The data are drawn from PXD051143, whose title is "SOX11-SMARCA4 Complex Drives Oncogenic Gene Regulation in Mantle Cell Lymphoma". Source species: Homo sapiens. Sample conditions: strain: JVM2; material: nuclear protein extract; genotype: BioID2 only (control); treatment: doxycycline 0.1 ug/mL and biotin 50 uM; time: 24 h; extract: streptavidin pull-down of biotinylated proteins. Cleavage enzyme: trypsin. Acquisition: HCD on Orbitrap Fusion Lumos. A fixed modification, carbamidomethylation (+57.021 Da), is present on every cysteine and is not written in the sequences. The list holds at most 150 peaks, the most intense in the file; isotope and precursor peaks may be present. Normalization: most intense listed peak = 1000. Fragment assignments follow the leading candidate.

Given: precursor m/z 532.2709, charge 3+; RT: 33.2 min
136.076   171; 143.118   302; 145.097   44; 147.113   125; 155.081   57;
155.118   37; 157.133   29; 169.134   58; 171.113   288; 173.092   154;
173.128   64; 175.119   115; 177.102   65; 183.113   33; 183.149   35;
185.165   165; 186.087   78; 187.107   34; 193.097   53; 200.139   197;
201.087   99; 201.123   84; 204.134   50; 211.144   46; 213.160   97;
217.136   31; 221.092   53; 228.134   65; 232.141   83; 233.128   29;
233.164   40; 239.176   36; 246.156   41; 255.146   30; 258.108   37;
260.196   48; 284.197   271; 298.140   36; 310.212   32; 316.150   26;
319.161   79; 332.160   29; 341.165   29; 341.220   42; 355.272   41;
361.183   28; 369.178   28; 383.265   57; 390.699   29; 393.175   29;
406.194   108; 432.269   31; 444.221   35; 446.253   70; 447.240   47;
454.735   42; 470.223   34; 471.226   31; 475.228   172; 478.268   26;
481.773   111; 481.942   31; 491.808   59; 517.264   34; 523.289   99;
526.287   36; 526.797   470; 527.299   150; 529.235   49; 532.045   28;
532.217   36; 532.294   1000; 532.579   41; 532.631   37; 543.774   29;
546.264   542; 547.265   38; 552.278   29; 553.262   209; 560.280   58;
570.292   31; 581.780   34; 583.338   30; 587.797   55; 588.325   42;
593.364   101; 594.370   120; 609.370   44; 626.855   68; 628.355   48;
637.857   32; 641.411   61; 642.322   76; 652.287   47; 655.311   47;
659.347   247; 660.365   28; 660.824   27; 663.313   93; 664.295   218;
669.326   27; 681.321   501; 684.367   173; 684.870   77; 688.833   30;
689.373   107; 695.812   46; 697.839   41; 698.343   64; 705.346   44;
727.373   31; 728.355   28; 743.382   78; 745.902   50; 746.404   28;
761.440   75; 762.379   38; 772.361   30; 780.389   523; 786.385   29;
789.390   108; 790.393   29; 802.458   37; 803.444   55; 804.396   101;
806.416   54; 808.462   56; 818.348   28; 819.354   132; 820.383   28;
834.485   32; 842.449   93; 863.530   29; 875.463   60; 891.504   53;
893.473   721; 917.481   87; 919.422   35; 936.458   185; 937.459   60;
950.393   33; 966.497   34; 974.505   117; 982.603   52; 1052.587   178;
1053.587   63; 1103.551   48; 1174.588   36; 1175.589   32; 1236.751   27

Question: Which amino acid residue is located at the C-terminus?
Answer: The residue is arginine (R).

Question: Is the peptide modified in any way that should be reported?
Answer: No modification to report.

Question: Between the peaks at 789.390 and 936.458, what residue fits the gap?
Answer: Delta = 147.068; match: phenylalanine (F) (residue mass 147.068).

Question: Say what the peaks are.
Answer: 175.119 -> y1+, 232.141 -> y2+, 255.146 -> b5-H2O++, 361.183 -> y3+, 475.228 -> y4+, 529.235 -> y5-NH3+, 546.264 -> y5+, 547.265 -> y5+ isotope, 552.278 -> b10-NH3++, 642.322 -> b6+, 659.347 -> y6+, 772.361 -> b7-NH3+, 789.390 -> b7+, 790.393 -> b7+ isotope, 806.416 -> y7+, 936.458 -> b8+, 937.459 -> b8+ isotope, 1103.551 -> b10-NH3+

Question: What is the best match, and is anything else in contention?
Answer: LKNNGDFFIANEGR
P(correct): 0.99